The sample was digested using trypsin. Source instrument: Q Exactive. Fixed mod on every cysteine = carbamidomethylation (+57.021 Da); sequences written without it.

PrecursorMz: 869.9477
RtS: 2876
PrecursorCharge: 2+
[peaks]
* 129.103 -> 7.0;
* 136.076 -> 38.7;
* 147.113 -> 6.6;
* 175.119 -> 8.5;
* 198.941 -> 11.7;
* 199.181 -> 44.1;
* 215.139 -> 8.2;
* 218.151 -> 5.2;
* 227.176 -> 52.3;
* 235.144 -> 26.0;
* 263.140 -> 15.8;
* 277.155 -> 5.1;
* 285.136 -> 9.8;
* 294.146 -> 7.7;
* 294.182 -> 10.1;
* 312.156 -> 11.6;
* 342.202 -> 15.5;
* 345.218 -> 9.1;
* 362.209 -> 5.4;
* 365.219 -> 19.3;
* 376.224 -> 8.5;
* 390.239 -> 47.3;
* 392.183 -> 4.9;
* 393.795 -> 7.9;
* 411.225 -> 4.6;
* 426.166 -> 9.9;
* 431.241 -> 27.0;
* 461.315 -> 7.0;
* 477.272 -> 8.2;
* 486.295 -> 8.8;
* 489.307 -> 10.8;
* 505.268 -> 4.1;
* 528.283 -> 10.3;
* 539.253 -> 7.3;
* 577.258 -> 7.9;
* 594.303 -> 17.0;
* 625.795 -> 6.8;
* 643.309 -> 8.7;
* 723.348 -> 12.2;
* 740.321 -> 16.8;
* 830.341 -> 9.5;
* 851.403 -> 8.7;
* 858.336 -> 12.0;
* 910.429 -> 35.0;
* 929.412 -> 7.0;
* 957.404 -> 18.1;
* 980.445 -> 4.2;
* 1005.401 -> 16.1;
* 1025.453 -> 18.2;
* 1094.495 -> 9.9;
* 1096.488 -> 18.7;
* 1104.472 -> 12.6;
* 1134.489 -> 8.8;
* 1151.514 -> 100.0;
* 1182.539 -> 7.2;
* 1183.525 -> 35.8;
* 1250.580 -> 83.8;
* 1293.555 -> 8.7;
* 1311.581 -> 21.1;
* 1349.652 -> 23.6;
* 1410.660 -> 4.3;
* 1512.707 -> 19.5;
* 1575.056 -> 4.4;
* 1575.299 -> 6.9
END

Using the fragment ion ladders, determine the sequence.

Precursor m/z 869.9477, charge 2+, neutral mass 1737.881 Da.

Start at 19.018 (water plus a proton) and follow the y series from the C-terminus:
y1 147.113: +128.095 = K
y2 294.182: +147.069 = F
y3 431.241: +137.059 = H
y4 594.303: +163.062 = Y
y5 723.348: +129.045 = E
y6 851.403: +128.055 = Q
y7 980.445: +129.042 = E
y8 1094.495: +114.050 = N
y9 1151.514: +57.019 = G
y10 1250.580: +99.066 = V
y11 1349.652: +99.072 = V
y12 1512.707: +163.055 = Y
The whole peptide (MH+) lies 226.18 above the last y ion, matching a gap consistent with L/I + L/I

The b ions, taken from the N-terminus, build up from a proton (1.007):
b2 227.176: +226.169 = a gap consistent with L/I + L/I
b3 390.239: +163.063 = Y
b4 489.307: +99.068 = V

Together the steps give (226.169 Da)YVVGNEQEYHFK, with each open stretch written as its mass.

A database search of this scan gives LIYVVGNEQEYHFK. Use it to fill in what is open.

LI weighs 226.168, for the gap of 226.169.
Its calculated mass is 1737.873 Da, and the precursor gives 1737.881.

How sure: confident, 99%
Interpreted peaks: 129.103 = y1-H2O; 136.076 = immonium Y; 147.113 = y1; 199.181 = a2; 227.176 = b2; 235.144 = YV-CO internal; 263.140 = YV internal; 277.155 = y2-NH3; 285.136 = HF internal; 294.182 = y2; 362.209 = YVV internal; 376.224 = IYV internal; 390.239 = b3; 431.241 = y3; 461.315 = a4; 489.307 = b4; 594.303 = y4; 625.795 = y10^2; 723.348 = y5; 851.403 = y6; 980.445 = y7; 1094.495 = y8; 1134.489 = y9-NH3; 1151.514 = y9; 1250.580 = y10; 1349.652 = y11; 1512.707 = y12